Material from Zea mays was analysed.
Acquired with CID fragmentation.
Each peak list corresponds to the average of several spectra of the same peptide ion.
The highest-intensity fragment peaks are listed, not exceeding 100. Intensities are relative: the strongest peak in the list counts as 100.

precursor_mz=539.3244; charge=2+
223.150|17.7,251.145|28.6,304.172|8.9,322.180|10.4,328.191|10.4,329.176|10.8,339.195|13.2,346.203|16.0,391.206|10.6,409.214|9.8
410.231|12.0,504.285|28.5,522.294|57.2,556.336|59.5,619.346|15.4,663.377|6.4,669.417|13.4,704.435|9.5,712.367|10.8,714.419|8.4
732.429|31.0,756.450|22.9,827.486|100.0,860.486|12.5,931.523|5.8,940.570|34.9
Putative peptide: HLASLPIQAK
Confidence in the match: 0.99
Backbone bonds with an ion: 9 of 9
Identified fragments:
a2+	223.150
b2+	251.145
b3-H2O+	304.172
b3+	322.180
y3-H2O+	328.191
y3-NH3+	329.176
internal PIQ	339.195
y3+	346.203
b4-H2O+	391.206
b4+	409.214
internal PIQA	410.231
b5-H2O+	504.285
b5+	522.294
y5+	556.336
b6+	619.346
y6+	669.417
a7+	704.435
b7-H2O+	714.419
b7+	732.429
y7+	756.450
y8+	827.486
b8+	860.486
b9+	931.523
y9+	940.570